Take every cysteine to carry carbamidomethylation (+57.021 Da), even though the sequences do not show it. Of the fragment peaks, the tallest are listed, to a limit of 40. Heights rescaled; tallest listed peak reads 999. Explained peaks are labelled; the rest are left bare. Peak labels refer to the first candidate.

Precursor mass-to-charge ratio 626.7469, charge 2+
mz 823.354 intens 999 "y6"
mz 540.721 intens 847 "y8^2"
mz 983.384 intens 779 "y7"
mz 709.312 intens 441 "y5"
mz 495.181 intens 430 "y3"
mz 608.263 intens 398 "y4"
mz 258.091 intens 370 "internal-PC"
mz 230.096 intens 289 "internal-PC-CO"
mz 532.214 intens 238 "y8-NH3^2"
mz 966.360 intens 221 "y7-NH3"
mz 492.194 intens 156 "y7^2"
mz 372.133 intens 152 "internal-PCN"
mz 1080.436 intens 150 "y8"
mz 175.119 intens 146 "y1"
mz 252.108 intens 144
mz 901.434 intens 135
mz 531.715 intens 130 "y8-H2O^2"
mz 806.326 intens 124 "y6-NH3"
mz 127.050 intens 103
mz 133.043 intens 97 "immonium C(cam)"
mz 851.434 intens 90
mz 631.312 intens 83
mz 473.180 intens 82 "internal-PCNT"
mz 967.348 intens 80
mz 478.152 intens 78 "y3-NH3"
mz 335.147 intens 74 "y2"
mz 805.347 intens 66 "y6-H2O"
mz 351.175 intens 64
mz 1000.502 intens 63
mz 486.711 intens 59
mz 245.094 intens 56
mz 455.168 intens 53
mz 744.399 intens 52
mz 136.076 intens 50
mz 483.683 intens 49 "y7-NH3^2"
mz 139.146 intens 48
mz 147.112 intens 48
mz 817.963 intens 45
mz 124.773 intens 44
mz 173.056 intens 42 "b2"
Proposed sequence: GDPCNTICCR (very high)
Formula: C46H77N17O18S3
Error: -0.2 ppm
Intensity explained: 84%
Backbone bonds with an ion: 8 of 9
Source protein: Phospholipase B-like 1 (PLBD1, Q6P4A8)
Location: 467-476
Protein's organism: Homo sapiens

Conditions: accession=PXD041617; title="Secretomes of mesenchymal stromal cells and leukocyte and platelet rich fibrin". Sample: Homo sapiens. The sample: material: L-PRF conditioned medium; extract: conditioned medium, 3 kDa ultrafiltration. Proteins were cut into peptides with trypsin. Instrument and fragmentation method: LTQ Orbitrap Elite, HCD.